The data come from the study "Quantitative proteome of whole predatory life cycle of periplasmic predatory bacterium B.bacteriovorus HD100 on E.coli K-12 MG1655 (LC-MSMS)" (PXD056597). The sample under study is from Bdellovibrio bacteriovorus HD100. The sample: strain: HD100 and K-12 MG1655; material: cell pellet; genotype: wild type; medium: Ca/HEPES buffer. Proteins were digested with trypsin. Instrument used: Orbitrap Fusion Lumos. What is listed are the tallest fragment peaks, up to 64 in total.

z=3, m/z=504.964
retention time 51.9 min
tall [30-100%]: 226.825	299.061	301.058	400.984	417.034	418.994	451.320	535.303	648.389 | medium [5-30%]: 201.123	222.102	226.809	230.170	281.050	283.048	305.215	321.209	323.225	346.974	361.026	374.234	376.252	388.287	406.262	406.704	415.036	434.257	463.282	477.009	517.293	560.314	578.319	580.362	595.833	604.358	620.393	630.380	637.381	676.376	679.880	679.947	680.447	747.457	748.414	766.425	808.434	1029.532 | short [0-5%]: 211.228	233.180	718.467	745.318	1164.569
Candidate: (tmtpro)-ETLVEGEK(tmtpro) (confidence 99%)
PTMs: a TMTpro tag on the N-terminus and a TMTpro tag on K8
Elemental formula: C54[13C]14H115N11[15N]4O22
Theoretical neutral mass: 1511.8692 Da
Explained intensity: 33%
Cleavages seen: 7 of 7
Protein match: DUF4337 domain-containing protein (Bd2881, Q6MJA0)
Protein positions: 44-51
Taxon: Bdellovibrio bacteriovorus
Observed mass: 1511.870 Da
Residues whose order the peaks leave open: none
Peak identities:
ion	m/z
intact tag	305.22
a1	406.26
b1	434.26
y1	451.32
b2-H2O	517.29
b2	535.30
y2	580.36
a3	620.39
b3-H2O	630.38
y3	637.38
b3	648.39
b4	747.46
y4-H2O	748.41
y4	766.43